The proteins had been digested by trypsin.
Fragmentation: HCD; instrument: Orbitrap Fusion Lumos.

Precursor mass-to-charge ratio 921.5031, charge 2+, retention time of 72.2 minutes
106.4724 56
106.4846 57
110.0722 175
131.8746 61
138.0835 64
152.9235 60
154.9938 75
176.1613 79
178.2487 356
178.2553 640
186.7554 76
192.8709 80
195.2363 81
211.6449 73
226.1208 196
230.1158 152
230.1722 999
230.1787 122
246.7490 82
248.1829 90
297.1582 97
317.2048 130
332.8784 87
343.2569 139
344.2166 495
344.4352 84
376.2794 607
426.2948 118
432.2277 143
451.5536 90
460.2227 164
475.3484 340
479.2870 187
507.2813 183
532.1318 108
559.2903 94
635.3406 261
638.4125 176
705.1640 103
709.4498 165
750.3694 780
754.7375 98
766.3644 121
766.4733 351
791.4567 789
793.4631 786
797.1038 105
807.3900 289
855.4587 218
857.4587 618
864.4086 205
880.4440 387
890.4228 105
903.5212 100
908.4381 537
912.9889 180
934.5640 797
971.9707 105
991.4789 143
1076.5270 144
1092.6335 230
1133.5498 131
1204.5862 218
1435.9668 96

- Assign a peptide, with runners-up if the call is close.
  1. (tmt)-NYQDGTPAGAYVK(tmt) (prob. 99%)

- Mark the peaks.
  {"internal-PAG": 226.1208, "intact tag": 230.1722, "internal-PAGA": 297.1582, "b1": 344.2166, "y1": 376.2794, "internal-PAGAY": 460.2227, "y2": 475.3484, "a2": 479.2870, "b2": 507.2813, "internal-PAGAYV": 559.2903, "b3": 635.3406, "y3": 638.4125, "y4": 709.4498, "b4": 750.3694, "y5": 766.4733, "b5": 807.3900, "a6": 880.4440, "b6-H2O": 890.4228, "b6": 908.4381, "p-NH3 2+": 912.9889, "y7": 934.5640, "b8": 1076.5270, "y9": 1092.6335, "b9": 1133.5498, "b10": 1204.5862}

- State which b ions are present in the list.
  b1, b2, b3, b4, b5, b6, b8, b9 and b10.

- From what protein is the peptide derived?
  Nitroreductase (Dhaf_1183, B8G126), residues 119 to 131.

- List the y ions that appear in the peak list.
  y1, y2, y3, y4, y5, y7 and y9.

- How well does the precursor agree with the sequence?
  Calculation gives m/z 921.4935, hence an error of +10.4 ppm.